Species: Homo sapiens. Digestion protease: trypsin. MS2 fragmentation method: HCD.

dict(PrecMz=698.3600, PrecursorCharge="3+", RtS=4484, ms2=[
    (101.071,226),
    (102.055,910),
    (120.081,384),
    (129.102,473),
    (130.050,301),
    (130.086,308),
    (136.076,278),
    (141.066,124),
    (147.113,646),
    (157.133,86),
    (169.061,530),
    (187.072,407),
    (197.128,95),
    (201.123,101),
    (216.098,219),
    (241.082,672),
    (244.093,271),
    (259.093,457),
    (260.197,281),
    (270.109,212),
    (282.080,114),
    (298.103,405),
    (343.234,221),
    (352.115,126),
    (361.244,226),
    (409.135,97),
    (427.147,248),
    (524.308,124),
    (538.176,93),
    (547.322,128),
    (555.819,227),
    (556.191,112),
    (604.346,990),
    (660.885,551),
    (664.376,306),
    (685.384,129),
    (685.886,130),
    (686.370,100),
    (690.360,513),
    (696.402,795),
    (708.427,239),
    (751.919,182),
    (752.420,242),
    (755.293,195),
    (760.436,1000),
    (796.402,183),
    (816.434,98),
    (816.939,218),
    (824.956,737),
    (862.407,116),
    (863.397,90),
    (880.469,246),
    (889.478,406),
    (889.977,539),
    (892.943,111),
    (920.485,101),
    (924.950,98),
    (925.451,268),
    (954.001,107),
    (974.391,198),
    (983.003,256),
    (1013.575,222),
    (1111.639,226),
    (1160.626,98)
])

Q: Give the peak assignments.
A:
147.113  y1
260.197  y2
361.244  y3
524.308  y4
708.427  y6
547.322  y9 2+
604.346  y10 2+
660.885  y11 2+
696.402  y12 2+
760.436  y13 2+
824.956  y14 2+
889.478  y15 2+
954.001  y16 2+
187.072  b2
129.102  y1-H2O
130.086  y1-NH3
343.234  y3-H2O
751.919  y13-NH3 2+
816.434  y14-NH3 2+
880.469  y15-H2O 2+
169.061  b2-H2O
298.103  b3-H2O
427.147  b4-H2O
556.191  b5-H2O
755.293  b7-H2O
102.055  a1
241.082  int. EE-H2O
259.093  int. EE
101.071  imm(Q)
136.076  imm(Y)
752.420  y13-NH3 2+ M+1
889.977  y15 2+ M+1

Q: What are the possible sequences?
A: EGEEEQAINRQTALYTLK
How sure: 90%

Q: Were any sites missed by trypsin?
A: 1, after R10.

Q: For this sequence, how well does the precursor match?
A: By calculation the m/z is 698.3552, which means an error of +6.9 ppm.

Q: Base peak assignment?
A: m/z 760.436 corresponds to y13 2+, i.e. the last 13 residues (QAINRQTALYTLK), charge 2+.

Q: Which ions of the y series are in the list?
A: y1, y2, y3, y4, y6, y9, y10, y11, y12, y13, y14, y15 and y16.